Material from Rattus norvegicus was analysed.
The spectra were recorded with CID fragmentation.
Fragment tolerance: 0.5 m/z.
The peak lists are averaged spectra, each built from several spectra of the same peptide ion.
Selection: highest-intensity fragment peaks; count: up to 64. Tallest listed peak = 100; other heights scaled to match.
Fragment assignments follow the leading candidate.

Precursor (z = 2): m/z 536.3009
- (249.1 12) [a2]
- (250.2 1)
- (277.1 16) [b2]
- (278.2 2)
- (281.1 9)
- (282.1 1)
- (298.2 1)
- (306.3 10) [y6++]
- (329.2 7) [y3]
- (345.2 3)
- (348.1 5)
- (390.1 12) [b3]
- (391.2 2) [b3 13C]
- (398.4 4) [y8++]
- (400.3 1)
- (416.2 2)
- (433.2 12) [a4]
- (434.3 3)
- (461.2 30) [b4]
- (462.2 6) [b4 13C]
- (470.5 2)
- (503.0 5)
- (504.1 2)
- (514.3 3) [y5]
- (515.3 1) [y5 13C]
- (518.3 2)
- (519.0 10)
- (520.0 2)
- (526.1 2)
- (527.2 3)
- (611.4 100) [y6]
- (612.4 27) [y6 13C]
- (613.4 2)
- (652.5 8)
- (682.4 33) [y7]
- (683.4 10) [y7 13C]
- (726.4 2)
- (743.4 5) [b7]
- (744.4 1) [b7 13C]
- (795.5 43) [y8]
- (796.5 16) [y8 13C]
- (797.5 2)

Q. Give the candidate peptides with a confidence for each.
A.
1) YLLAPNAPGR (very strong, 99%)

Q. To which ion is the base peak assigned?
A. m/z 611.4 is identified as y6, representing the last 6 residues (PNAPGR), charge 1+.

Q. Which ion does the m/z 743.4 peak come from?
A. m/z 743.4 = b7; the first 7 residues (YLLAPNA), charge 1+.

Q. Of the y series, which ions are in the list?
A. y3, y5, y6, y7 and y8.